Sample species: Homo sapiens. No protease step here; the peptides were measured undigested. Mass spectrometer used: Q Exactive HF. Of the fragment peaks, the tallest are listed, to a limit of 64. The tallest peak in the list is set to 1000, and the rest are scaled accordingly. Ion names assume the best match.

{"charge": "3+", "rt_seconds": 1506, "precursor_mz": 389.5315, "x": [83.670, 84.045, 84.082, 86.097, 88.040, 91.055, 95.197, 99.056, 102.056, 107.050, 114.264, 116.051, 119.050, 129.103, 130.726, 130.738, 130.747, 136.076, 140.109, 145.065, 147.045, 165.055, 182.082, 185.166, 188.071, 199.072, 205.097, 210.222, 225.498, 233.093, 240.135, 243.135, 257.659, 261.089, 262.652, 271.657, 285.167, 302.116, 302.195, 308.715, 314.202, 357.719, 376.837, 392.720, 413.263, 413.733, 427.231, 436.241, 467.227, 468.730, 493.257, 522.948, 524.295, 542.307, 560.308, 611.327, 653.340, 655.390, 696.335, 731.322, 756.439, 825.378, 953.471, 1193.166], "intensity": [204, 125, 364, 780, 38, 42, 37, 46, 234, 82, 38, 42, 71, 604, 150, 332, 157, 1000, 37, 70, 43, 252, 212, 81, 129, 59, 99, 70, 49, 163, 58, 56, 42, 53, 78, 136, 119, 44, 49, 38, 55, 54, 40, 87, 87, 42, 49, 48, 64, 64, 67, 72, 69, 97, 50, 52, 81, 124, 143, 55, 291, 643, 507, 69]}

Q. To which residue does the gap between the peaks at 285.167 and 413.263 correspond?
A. A residue mass of 128.095, that of lysine (K), matches the observed gap of 128.096.

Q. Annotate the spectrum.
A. 182.082 -> y1; 285.167 -> b2; 413.263 -> b3; 542.307 -> b4; 271.657 -> b4^2+; 655.390 -> b5; 392.720 -> b6^2+; 436.241 -> b7^2+; 493.257 -> b8^2+; 524.295 -> b4-18; 262.652 -> b4-18^2+; 427.231 -> b7-18^2+; 84.045 -> imm(E-18); 84.082 -> imm(K-17); 86.097 -> imm(L/I); 102.056 -> imm(E); 136.076 -> imm(Y)

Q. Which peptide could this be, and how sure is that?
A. {"RQKELESNY": "almost certain"}